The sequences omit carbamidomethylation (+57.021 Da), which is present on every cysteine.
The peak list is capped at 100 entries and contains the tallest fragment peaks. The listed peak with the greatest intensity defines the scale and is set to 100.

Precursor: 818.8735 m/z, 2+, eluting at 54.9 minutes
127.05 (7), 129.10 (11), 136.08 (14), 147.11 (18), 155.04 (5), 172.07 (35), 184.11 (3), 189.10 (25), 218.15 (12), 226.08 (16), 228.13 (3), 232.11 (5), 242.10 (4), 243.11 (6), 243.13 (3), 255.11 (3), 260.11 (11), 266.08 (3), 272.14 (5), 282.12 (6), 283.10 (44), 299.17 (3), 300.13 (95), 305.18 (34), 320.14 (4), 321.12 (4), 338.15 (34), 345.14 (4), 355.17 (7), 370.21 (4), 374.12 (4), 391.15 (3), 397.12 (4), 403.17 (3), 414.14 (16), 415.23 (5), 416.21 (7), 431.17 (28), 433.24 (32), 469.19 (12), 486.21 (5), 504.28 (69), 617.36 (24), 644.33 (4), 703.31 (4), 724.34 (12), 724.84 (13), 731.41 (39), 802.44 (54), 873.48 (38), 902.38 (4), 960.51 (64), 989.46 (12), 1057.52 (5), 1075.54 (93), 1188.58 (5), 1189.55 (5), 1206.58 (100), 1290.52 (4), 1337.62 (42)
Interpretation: GNQMMDSAANIAQSAK - 0.99
Modifications: none
Molecular formula: C64H109N21O25S2
Share of listed intensity explained: 83%
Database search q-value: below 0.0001
From protein: Stress-induced protein KIN2-like (LOC101244541, A0A3Q7FBR2)
Precursor neutral mass: 1635.732 Da
Residues the ladder does not order: G1-N2
Fragment ions: 1206.58 = y(12), 300.13 = b(3), 1075.54 = y(11), 504.28 = y(5), 960.51 = y(10), 802.44 = y(8), 283.10 = b(3)-NH3, 1337.62 = y(13), 731.41 = y(7), 873.48 = y(9), 172.07 = b(2), 305.18 = y(3), 433.24 = y(4), 431.17 = b(4), 617.36 = y(6), 147.11 = y(1), 414.14 = b(4)-NH3, 724.84 = y(14)-NH3++, 724.34 = y(14)-H2O++, 218.15 = y(2), 260.11 = internal QM, 129.10 = y(1)-H2O, 416.21 = y(4)-NH3, 243.11 = internal NQ, 282.12 = b(3)-H2O, 232.11 = internal QM-CO, 155.04 = b(2)-NH3, 1189.55 = y(12)-NH3, 272.14 = a(3), 415.23 = y(4)-H2O, 370.21 = internal AANI, 345.14 = internal DSAA, 228.13 = internal NI, 403.17 = a(4), 299.17 = internal ANI, 391.15 = internal QMM

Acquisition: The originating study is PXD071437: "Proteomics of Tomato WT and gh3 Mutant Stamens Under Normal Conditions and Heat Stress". The sample is from Solanum lycopersicum. Sample details: strain: Micro-Tom; material: stamens from 10 mm floral buds. The proteins underwent trypsin digestion. The data come from Q Exactive.